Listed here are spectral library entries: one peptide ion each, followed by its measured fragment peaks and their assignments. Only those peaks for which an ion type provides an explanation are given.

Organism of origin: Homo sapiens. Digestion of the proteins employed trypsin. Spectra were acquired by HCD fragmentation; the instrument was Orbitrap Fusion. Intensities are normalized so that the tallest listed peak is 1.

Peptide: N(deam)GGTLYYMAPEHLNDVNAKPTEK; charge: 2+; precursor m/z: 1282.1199
313.12 | 0.06 [b4-18]
328.15 | 0.05 [PTE internal]
331.13 | 0.04 [b4]
426.20 | 0.15 [b5-18]
444.21 | 0.10 [b5]
456.25 | 0.13 [y4-18]
474.26 | 1.00 [y4]
579.28 | 0.07 [a6]
589.26 | 0.10 [b6-18]
602.35 | 0.12 [y5]
607.28 | 0.14 [b6]
673.39 | 0.08 [y6]
742.34 | 0.05 [a7]
752.33 | 0.09 [b7-18]
770.34 | 0.14 [b7]
787.43 | 0.10 [y7]
796.42 | 0.06 [y14^2]
831.93 | 0.04 [y15^2]
873.39 | 0.04 [a8]
883.37 | 0.09 [b8-18]
886.50 | 0.18 [y8]
897.44 | 0.05 [y16^2]
901.38 | 0.09 [b8]
954.40 | 0.10 [b9-18]
972.42 | 0.14 [b9]
978.98 | 0.09 [y17^2]
979.48 | 0.13 [y17^2 isotope]
1001.53 | 0.05 [y9]
1060.51 | 0.12 [y18^2]
1115.58 | 0.11 [y10]
1209.06 | 0.05 [b22^2]
1224.61 | 0.16 [y22^2]
1228.66 | 0.10 [y11]
1273.11 | 0.18 [precursor-18^2]
1273.60 | 0.42 [precursor-17^2]
1335.57 | 0.06 [b12]
1365.72 | 0.13 [y12]
1448.66 | 0.07 [b13]
1562.71 | 0.05 [b14]
1573.80 | 0.05 [y14-18]
1574.79 | 0.10 [y14-17]
1591.81 | 0.93 [y14]
1662.84 | 0.36 [y15]
1677.72 | 0.15 [b15]
1776.81 | 0.12 [b16]
1793.89 | 0.24 [y16]
1890.85 | 0.07 [b17]
1956.96 | 0.19 [y17]
1961.89 | 0.11 [b18]
2072.94 | 0.09 [b19-17]
2089.96 | 0.40 [b19]
2120.02 | 0.08 [y18]
Estimated confidence: 99%